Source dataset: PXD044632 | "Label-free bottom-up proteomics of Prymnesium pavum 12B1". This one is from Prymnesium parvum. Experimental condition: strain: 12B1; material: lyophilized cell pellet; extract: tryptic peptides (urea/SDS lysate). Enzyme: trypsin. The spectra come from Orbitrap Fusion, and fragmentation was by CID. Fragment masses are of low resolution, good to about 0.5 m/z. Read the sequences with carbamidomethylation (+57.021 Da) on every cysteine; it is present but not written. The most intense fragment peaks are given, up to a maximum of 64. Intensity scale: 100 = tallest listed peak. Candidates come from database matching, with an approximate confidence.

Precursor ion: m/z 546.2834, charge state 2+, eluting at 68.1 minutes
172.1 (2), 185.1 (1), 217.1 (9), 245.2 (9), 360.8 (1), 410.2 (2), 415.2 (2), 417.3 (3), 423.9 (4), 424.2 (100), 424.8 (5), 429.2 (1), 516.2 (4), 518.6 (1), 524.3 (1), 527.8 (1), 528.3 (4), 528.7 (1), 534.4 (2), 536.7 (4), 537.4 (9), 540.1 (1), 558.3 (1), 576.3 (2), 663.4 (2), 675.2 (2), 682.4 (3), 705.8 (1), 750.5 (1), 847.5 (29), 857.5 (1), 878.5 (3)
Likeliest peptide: MLPSFVNQR [0.99]
Molecular formula: C48H78N14O13S | Precursor error: -6.5 ppm | Organism: Prymnesium parvum | Precursor neutral mass: 1090.552 Da
Annotation:
| m/z | ion |
|---|---|
| 217.1 | a2 |
| 245.2 | b2 |
| 417.3 | y3 |
| 424.2 | y7++ |
| 429.2 | b4 |
| 537.4 | parent-H2O++ |
| 576.3 | b5 |
| 847.5 | y7 |